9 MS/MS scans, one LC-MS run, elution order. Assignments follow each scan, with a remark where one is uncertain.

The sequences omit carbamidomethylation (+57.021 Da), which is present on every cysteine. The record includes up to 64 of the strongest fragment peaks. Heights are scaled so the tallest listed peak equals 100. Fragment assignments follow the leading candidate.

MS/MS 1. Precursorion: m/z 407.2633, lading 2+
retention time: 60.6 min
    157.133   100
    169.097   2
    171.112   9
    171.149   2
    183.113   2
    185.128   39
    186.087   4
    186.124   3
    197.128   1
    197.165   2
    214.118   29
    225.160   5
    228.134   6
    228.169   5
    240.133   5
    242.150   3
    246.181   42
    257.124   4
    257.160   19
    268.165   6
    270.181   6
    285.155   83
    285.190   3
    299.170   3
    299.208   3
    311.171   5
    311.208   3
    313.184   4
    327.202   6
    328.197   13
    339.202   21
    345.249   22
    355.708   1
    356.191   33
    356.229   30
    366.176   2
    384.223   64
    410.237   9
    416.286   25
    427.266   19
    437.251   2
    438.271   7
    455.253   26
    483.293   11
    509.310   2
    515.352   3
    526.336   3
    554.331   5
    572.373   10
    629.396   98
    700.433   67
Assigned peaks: a2 (157.133); internal VA (171.112); b2 (185.128); internal AGG (186.087); internal GGV (214.118); internal GVA (228.134); y2-H2O (228.169); b3 (242.150); y2 (246.181); internal VAV (270.181); internal AGGV (285.155); b4 (299.170); internal GVAV (327.202); y3 (345.249); y4 (416.286); y5 (515.352); y6 (572.373); y7 (629.396); y8 (700.433)
Peptide call: LAGGVAVVK, probability 98%
Modifications: none | Observed mass: 812.512 Da | Stretches of unproven order: V8-K9

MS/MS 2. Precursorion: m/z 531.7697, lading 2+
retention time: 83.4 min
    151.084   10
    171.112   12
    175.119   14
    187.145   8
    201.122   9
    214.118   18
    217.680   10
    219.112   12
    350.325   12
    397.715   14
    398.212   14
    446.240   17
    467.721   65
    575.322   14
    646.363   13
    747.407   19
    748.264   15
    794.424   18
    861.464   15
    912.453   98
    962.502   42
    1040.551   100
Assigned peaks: none made
Peptide call: unassigned
Observed mass: 1061.525 Da

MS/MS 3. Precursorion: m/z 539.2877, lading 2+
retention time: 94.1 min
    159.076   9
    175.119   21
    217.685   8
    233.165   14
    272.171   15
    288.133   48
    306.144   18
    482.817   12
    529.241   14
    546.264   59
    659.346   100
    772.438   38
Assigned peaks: b2 (159.076); y1 (175.119); b3-H2O (288.133); b3 (306.144); y5-NH3 (529.241); y5 (546.264); y6 (659.346); y7 (772.438)
Peptide call: GTFIINGAER, probability 95%
Modifications: none | Observed mass: 1076.561 Da | Stretches of unproven order: G1-T2, N6-E9

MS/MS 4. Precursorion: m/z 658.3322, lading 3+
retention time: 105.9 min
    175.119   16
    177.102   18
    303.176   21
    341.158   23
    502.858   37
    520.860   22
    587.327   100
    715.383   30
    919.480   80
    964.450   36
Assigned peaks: y1 (175.119); y2 (303.176); y5 (587.327); y6 (715.383); y8 (919.480)
Peptide call: VKNLGDTYYGFQGQVQR, probability 90%
Modifications: none | Observed mass: 1971.975 Da | Stretches of unproven order: V1-Y9, G10-F11, G13-V15

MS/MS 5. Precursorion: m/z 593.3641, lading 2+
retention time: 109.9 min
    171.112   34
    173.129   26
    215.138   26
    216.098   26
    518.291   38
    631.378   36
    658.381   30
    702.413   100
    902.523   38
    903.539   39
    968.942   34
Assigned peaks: b2 (171.112); internal LT (215.138); y4 (518.291); y5 (631.378); y6 (702.413); y8 (902.523)
Peptide call: GLLTVALENKK, probability 98%
Modifications: none | Observed mass: 1184.714 Da | Stretches of unproven order: G1-L2, T4-V5, E8-K11

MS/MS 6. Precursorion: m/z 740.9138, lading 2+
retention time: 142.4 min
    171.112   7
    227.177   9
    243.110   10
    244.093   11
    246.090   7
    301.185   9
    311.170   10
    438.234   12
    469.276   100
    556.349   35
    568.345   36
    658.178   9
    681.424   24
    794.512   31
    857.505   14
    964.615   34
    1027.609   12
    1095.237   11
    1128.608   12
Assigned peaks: internal GL (171.112); internal LL (227.177); internal NE (244.093); internal MN (246.090); y3 (301.185); y5 (469.276); y6 (568.345); y7 (681.424); y8 (794.512); y10 (964.615)
Peptide call: AAMNEGLLIVPAGPK, probability 90%
Modifications: none | Observed mass: 1479.813 Da | Stretches of unproven order: A1-E5, G6-L7, P11-A12, G13-K15

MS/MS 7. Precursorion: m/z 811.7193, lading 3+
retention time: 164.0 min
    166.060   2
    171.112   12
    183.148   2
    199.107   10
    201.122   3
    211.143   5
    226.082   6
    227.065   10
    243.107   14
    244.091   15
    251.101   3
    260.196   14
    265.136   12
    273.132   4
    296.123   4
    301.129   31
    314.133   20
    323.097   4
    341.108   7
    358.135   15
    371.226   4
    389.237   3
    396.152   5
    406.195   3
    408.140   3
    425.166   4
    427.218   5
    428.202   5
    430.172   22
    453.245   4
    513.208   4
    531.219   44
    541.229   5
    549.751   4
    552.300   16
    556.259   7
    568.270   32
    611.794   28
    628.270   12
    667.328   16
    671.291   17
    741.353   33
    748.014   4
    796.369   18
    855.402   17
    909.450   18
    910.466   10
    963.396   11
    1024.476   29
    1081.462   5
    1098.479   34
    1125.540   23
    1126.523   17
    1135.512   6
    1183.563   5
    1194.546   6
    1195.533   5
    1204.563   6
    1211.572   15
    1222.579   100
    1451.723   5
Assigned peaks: none made
Peptide call: none found
Observed mass: 2432.136 Da

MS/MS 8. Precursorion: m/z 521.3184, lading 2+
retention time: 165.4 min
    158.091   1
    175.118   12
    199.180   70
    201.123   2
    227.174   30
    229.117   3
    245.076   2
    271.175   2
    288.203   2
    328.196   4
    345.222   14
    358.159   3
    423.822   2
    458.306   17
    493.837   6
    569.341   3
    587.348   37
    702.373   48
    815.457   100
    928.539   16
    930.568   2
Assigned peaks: y1-NH3 (158.091); y1 (175.118); a2 (199.180); internal LD-CO (201.123); b2 (227.174); internal LD (229.117); internal DE (245.076); y2-NH3 (271.175); y2 (288.203); y3-NH3 (328.196); y3 (345.222); internal LDE (358.159); y4 (458.306); y5-H2O (569.341); y5 (587.348); y6 (702.373); y7 (815.457); y8 (928.539)
Peptide call: LLLDEIGLR, probability 99%
Modifications: none | Observed mass: 1040.622 Da | Stretches of unproven order: none

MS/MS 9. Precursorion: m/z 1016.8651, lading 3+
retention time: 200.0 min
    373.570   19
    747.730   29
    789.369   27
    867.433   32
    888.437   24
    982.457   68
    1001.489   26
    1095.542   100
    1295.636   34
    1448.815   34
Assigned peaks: b8 (789.369); y8 (867.433); b9 (888.437); y9 (982.457); y10 (1095.542); y12 (1295.636)
Peptide call: VDLPSGGYVIIQPTEALTVIDVNSGSFTR, probability 60%
Observed mass: 3047.573 Da

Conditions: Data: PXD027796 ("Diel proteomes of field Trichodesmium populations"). Conditions of this sample: organism: Trichodesmium; material: colonies of mixed morphology; setting: open ocean surface, subtropical Atlantic; extract: SDS protein extract, tryptic digest. Proteolytic enzyme: trypsin. Spectra from Q Exactive HF.